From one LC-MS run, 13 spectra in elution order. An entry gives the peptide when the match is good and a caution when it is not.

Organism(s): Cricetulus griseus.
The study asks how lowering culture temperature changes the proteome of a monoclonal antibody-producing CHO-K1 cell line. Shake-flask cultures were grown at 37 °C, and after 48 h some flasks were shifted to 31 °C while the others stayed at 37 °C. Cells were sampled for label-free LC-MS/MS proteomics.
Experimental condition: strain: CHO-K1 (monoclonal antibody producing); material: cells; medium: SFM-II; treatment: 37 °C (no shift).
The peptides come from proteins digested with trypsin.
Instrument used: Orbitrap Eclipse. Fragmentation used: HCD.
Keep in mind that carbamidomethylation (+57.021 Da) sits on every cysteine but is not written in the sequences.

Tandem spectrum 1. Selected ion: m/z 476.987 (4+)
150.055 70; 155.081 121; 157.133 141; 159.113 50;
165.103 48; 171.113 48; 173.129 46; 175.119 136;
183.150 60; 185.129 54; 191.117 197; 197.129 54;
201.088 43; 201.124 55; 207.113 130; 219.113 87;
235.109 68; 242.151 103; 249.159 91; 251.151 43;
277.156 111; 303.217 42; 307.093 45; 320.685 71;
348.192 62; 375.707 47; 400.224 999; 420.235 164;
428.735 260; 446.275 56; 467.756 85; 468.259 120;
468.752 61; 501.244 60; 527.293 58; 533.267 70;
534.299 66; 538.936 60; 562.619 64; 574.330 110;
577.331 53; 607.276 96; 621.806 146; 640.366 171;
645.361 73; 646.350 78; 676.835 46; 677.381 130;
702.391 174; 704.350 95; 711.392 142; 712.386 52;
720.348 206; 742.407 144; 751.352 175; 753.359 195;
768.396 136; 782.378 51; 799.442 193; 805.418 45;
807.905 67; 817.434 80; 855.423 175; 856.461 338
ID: unknown

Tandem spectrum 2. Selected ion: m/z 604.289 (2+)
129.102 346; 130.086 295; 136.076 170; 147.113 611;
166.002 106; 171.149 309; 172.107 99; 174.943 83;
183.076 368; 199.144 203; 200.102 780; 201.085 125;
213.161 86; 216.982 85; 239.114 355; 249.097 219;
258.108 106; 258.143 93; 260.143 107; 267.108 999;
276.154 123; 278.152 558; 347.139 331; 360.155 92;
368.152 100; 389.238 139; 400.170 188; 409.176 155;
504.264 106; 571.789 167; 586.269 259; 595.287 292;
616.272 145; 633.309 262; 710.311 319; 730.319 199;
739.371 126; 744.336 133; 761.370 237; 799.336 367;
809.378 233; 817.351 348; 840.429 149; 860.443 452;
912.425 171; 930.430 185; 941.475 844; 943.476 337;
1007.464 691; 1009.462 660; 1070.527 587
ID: HETTFNSIMK
Estimated probability: 0.99
Modifications: none; Calculated mass: 1206.5703 Da
What each peak is:
129.102  y1-H2O
130.086  y1-NH3
147.113  y1
239.114  a2
249.097  b2-H2O
260.143  y2-H2O
267.108  b2
278.152  y2
368.152  b3
400.170  b7-H2O++
409.176  b7++
595.287  precursor-H2O++
616.272  b5
730.319  b6
739.371  y6
799.336  b7-H2O
817.351  b7
840.429  y7
912.425  b8-H2O
930.430  b8
941.475  y8
1070.527  y9

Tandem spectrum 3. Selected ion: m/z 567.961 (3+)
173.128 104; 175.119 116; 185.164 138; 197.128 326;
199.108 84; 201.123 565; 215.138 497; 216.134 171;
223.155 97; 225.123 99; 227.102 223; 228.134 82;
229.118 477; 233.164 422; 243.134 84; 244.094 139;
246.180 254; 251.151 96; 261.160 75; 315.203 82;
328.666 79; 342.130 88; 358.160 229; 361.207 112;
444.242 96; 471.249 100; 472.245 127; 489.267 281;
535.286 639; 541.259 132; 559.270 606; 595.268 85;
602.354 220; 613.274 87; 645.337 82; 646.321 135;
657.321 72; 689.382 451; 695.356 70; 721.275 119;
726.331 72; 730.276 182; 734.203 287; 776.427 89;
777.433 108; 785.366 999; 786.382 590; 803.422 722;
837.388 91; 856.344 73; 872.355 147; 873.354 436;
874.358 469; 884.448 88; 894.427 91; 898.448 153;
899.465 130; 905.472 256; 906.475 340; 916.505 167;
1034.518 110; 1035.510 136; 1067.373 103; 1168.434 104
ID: SKVEDPEINSIQDVK with an M+1 precursor
Estimated probability: 0.99
Modifications: none; Calculated mass: 1699.8628 Da
What each peak is:
199.108  b2-NH3
216.134  b2
246.180  y2
315.203  b3
328.666  b6++
342.130  internal EDP
361.207  y3
444.242  b4
471.249  y4-H2O
489.267  y4
541.259  b5-H2O
559.270  b5
602.354  y5
689.382  y6
785.366  b7
803.422  y7
898.448  b8
916.505  y8

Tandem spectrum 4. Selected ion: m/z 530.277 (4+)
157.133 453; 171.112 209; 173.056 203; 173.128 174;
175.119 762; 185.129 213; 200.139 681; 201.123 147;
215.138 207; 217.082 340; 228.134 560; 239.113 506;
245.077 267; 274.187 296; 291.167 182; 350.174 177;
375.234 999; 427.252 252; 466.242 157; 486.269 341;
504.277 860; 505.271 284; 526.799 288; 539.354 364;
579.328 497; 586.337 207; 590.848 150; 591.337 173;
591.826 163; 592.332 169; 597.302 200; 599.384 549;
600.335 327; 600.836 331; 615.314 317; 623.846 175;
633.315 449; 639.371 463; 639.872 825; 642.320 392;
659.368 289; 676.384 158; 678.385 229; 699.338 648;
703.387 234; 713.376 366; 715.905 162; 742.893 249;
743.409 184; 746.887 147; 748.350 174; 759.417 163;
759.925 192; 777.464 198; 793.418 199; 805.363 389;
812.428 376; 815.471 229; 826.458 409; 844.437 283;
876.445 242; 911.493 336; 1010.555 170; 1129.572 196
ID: NLKPVKPM(+15.99)QFLGDEETVR with an M+1 precursor
Estimated probability: 0.80
Also possible: none of these (0.20)
What each peak is:
175.119  y1
200.139  a2
228.134  b2
274.187  y2
375.234  y3
486.269  y4-H2O
504.277  y4
526.799  b9++
591.337  b10-H2O++
591.826  b10-NH3++
592.332  b10-NH3++ isotope
597.302  y10++
600.335  b10++
600.836  b10++ isotope
615.314  b16+++
633.315  y5
676.384  b12-H2O++
742.893  b13++
748.350  y6
805.363  y7

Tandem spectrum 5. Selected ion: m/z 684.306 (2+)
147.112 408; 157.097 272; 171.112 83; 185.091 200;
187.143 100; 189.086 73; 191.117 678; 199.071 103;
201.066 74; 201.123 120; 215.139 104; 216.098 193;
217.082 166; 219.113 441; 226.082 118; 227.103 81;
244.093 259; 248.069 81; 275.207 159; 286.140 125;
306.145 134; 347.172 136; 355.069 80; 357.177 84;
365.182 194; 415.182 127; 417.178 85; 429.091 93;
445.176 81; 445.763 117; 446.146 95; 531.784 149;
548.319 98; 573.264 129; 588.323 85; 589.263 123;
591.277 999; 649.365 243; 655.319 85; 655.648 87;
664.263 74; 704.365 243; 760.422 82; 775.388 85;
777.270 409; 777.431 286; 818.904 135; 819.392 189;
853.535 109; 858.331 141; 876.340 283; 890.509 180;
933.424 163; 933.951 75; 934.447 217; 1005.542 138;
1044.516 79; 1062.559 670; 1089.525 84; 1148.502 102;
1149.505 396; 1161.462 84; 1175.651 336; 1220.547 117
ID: FASENDLPEW(+31.99)K
Estimated probability: 0.90
Modifications: dioxidation on W10; Calculated mass: 1366.6041 Da
What each peak is:
147.112  y1
191.117  a2
219.113  b2
306.145  b3
347.172  y2-H2O
365.182  y2
417.178  b4-H2O
573.264  y4-H2O
591.277  y4
664.263  b6
704.365  y5
819.392  y6
933.424  y7
1149.505  y9
1220.547  y10

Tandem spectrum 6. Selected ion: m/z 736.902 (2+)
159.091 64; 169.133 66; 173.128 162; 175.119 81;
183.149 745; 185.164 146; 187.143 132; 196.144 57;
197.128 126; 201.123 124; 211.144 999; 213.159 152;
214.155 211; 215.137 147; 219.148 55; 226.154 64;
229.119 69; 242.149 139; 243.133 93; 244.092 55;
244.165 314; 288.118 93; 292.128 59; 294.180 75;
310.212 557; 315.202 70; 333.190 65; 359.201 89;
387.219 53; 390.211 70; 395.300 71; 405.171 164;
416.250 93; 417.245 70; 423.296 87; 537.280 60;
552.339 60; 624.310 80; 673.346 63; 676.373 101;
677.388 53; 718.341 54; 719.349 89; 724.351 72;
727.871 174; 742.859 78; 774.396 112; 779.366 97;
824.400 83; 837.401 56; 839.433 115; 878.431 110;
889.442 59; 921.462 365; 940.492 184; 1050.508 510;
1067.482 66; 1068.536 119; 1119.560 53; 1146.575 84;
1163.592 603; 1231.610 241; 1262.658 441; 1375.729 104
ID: PLVIEFTEQTAPK
Estimated probability: 0.99
Modifications: none; Calculated mass: 1471.7922 Da
What each peak is:
183.149  a2
185.164  internal LV-CO
211.144  b2
213.159  internal LV
215.137  internal IE-CO
226.154  y2-H2O
243.133  internal IE
244.165  y2
310.212  b3
315.202  y3
395.300  a4
416.250  y4
423.296  b4
552.339  b5
673.346  y6
774.396  y7
921.462  y8
1050.508  y9
1146.575  y10-NH3
1163.592  y10
1262.658  y11

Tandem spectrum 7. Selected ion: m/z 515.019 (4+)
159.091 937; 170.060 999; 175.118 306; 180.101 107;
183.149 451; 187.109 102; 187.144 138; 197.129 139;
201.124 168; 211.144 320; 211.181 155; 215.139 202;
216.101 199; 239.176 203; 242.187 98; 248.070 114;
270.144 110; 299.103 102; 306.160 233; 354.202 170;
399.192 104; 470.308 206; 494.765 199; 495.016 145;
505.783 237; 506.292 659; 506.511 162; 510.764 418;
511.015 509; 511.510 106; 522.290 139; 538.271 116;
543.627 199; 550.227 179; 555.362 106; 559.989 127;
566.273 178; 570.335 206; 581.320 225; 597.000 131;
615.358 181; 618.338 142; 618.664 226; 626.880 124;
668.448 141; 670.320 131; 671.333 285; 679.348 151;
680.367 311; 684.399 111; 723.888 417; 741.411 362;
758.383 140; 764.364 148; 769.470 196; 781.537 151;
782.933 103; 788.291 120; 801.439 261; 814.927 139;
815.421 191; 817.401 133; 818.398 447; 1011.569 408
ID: WELM(+15.99)NDIKPIWQRPSK
Estimated probability: 0.99
Modifications: oxidation on M4; Calculated mass: 2056.0564 Da; Organism: Cricetulus griseus
What each peak is:
159.091  imm W
506.292  y8++
510.764  precursor-NH3++++
511.015  precursor-NH3++++ isotope
543.627  y13+++
570.335  y9++
581.320  y14+++
615.358  y5
626.880  y10++
684.399  y11++
741.411  y12++
782.933  y13-CH4SO++
788.291  b6-NH3
801.439  y6
814.927  y13++
1011.569  y8

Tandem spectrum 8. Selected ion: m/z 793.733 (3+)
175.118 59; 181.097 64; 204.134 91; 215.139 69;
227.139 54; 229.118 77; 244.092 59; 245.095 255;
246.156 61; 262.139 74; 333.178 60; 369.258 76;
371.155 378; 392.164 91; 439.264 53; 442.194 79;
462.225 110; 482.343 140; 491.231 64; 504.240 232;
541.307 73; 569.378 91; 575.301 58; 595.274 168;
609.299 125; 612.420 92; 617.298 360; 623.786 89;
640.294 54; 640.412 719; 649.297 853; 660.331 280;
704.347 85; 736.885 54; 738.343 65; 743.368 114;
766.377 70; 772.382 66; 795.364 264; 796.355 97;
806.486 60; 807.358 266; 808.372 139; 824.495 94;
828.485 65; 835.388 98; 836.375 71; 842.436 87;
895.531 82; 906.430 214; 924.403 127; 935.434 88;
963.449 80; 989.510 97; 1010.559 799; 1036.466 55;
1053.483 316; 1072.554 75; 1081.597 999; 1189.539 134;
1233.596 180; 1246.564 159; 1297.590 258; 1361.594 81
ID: RVIISAPSADAPMFVMGMNQDK with an M+1 precursor
Estimated probability: 0.90
Modifications: none; Calculated mass: 2377.1592 Da
What each peak is:
244.092  internal QD
262.139  y2
369.258  b3
371.155  internal PSAD
439.264  b9-H2O++
442.194  internal PSADA
482.343  b4
504.240  y4
541.307  b11++
569.378  b5
612.420  a6
640.412  b6
649.297  y11++
806.486  b8-H2O
824.495  b8
895.531  b9
1010.559  b10
1053.483  y20-NH3++
1081.597  b11

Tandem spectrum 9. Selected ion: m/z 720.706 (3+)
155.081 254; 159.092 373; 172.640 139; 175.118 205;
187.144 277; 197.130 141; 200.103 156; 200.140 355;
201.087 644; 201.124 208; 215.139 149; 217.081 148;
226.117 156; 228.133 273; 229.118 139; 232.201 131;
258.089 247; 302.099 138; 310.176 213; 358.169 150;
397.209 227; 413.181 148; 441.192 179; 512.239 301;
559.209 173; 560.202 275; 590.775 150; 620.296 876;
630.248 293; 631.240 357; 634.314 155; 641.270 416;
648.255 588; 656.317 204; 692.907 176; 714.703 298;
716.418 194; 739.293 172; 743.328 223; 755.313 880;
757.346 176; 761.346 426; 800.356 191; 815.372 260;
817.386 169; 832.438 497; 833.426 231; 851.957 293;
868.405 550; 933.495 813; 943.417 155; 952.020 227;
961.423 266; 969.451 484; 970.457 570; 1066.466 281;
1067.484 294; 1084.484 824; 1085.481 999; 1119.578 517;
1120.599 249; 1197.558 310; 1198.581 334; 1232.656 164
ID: CPTVNLDKLWTLVSEQTR
Estimated probability: 0.99
Modifications: only the fixed ones; Calculated mass: 2159.1045 Da
What each peak is:
159.092  imm W
175.118  y1
258.089  b2
620.296  y5
656.317  b11-NH3++
714.703  precursor-H2O+++
800.356  b7
851.957  y14++
933.495  y8
952.020  y16++
1119.578  y9
1232.656  y10

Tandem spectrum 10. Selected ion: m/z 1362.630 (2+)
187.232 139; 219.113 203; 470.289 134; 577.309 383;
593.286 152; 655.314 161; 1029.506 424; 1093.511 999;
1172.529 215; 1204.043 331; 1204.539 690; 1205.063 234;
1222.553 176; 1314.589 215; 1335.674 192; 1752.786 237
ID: AFVPISGWNGDNMLEPSANM(+15.99)PWFK
Estimated probability: 0.85
Also possible: none of these (0.15)
Modifications: oxidation on M20; Calculated mass: 2723.2512 Da
What each peak is:
219.113  b2
577.309  y4
655.314  internal PISGWN
1029.506  b10
1093.511  y9
1204.043  y21++
1204.539  y10-H2O
1222.553  y10

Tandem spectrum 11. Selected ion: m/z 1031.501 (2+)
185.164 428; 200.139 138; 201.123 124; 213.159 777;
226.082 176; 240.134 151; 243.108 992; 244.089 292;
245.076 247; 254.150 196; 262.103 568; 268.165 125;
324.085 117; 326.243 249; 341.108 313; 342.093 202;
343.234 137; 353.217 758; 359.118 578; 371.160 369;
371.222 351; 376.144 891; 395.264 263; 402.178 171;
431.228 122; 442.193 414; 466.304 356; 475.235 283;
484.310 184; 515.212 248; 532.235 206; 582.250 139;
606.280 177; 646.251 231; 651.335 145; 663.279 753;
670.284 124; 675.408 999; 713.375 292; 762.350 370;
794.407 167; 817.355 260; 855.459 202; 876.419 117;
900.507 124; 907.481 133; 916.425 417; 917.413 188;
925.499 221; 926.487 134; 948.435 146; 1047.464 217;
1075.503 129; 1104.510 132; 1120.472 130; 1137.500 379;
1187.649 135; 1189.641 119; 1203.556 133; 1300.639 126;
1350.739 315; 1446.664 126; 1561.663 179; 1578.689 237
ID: VIISAPSADAPMFVMGVNQD
Estimated probability: 0.90
Modifications: none; Calculated mass: 2060.9911 Da
What each peak is:
185.164  a2
201.123  internal IS
213.159  b2
243.108  internal NQ
244.089  y2-H2O
245.076  y2-NH3
262.103  y2
326.243  b3
359.118  y3-NH3
376.144  y3
395.264  b4-H2O
402.178  internal MGVN
442.193  internal PSADA
466.304  b5-H2O
475.235  internal PMFV
484.310  b5
515.212  y5-NH3
532.235  y5
606.280  internal PMFVM
646.251  y6-NH3
663.279  y6
762.350  y7
907.481  b10-H2O
925.499  b10
1120.472  y10-NH3
1137.500  y10
1300.639  b13
1561.663  y15-NH3
1578.689  y15

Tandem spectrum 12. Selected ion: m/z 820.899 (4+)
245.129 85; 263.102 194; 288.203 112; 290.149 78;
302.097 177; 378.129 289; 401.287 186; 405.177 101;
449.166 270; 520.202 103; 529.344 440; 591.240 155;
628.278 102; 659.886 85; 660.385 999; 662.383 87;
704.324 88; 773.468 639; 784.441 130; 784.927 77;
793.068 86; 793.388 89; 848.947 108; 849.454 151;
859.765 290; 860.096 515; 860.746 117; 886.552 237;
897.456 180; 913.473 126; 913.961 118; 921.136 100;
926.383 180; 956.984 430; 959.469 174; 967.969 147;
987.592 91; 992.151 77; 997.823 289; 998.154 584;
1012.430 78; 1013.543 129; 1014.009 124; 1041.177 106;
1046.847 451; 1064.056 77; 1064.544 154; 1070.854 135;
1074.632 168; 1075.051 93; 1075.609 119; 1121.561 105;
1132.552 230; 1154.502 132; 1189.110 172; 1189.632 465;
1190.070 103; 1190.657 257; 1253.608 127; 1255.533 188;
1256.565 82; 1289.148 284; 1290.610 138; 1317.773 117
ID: AAFDDAIAELDTLSEESYKDSTLIMQLLR with a sodium ion in place of a proton (+21.982 Da) (unlocalised)
Estimated probability: 0.90
Organism: Cricetulus griseus
What each peak is:
263.102  internal FD
288.203  y2
290.149  b3
302.097  internal DDA
378.129  internal FDD
401.287  y3
405.177  b4
449.166  internal AFDD
520.202  b5
529.344  y4
591.240  b6
660.385  y5
704.324  b7
773.468  y6
784.441  y13++
793.068  y20+++
848.947  y14++
849.454  y14++ isotope
859.765  y22+++
860.096  y22+++ isotope
886.552  y7
897.456  y23+++
913.473  y15++
921.136  y24+++
956.984  y16++
959.469  y25+++
987.592  y8
997.823  y26+++
998.154  y26+++ isotope
1013.543  y17++
1046.847  y27+++
1064.056  y18++
1074.632  y9
1132.552  y19++
1154.502  b11
1189.110  y20++
1253.608  y21++
1255.533  b12
1289.148  y22++
1317.773  y11

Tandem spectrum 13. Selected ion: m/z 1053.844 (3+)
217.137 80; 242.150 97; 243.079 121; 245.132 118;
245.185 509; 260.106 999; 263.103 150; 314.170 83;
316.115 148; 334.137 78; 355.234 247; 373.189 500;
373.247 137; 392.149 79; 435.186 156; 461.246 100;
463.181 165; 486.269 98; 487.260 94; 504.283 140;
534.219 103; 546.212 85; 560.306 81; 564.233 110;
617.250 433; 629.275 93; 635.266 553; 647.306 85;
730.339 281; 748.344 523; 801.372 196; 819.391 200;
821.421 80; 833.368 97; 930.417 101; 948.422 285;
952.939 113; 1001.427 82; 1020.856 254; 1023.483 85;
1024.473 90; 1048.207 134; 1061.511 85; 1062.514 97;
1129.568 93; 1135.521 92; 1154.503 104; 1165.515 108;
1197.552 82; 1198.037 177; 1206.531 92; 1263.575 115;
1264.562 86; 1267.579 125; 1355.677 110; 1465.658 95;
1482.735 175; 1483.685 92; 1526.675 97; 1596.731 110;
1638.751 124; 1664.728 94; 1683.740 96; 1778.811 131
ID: TAFDEAIAELDTLNEDSYKDSTLIMQLL
Estimated probability: 0.90
Modifications: none; Calculated mass: 3158.5217 Da
What each peak is:
245.185  y2
314.170  internal EAI
316.115  internal DEA
334.137  internal AFD
355.234  y3-H2O
373.189  internal IMQ
373.247  y3
435.186  b4
463.181  internal AFDE
486.269  y4-H2O
487.260  y4-NH3
504.283  y4
546.212  b5-H2O
564.233  b5
617.250  b6-H2O
635.266  b6
730.339  b7-H2O
748.344  b7
801.372  b8-H2O
819.391  b8
930.417  b9-H2O
948.422  b9
1061.511  b10
1062.514  b10 isotope
1206.531  b22-H2O++
1263.575  b23-NH3++